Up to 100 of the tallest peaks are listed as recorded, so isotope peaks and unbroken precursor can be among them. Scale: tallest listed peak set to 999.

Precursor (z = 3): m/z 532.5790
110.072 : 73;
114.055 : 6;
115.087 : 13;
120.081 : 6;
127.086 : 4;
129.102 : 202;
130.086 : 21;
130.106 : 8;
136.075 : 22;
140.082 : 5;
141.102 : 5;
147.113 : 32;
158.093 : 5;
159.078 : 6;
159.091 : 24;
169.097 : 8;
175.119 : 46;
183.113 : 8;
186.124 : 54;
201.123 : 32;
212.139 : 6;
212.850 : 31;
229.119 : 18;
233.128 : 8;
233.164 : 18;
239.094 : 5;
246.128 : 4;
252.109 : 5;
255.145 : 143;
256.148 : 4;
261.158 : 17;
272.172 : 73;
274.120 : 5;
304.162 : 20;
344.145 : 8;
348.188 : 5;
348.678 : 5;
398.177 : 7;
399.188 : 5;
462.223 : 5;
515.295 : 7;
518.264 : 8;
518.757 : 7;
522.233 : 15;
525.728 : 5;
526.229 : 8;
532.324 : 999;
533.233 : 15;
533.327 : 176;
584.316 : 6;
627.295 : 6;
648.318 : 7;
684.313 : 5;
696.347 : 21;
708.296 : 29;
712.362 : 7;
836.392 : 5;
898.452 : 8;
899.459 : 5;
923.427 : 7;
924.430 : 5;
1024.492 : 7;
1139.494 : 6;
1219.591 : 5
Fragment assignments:
y1-H2O: 129.102
y1-NH3: 130.086
y1-H2O 13C: 130.106
y1: 147.113
y2-H2O: 186.124
a2: 201.123
b2: 229.119
y3: 261.158
b3: 344.145
y4: 348.188
y9++: 462.223
y5: 522.233
y13++: 684.313
y7: 708.296
y8: 836.392
y9: 923.427
y9 13C: 924.430
y10: 1024.492
y11: 1139.494
Top hit: LDDLDTSKGEC(pam)SGGK - probable
PTMs: propionamide on C11; Chemical formula: C63H106N18O28S; Theoretical neutral mass: 1594.7145 Da; Explained intensity: 21%; Backbone bonds with an ion: 11 of 14; Protein match: Superoxide dismutase copper/zinc binding domain-containing protein (DPMN_117744, A0A9D4JL19); Location: 63-77; Taxon: Dreissena polymorpha; Precursor neutral mass: 1594.715 Da; Residues whose order the peaks leave open: L1-D2, G9-E10

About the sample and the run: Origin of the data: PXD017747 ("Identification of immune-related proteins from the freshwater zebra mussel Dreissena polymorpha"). The biological material was derived from Dreissena polymorpha. Digest: trypsin. The measurements were made on Q Exactive HF.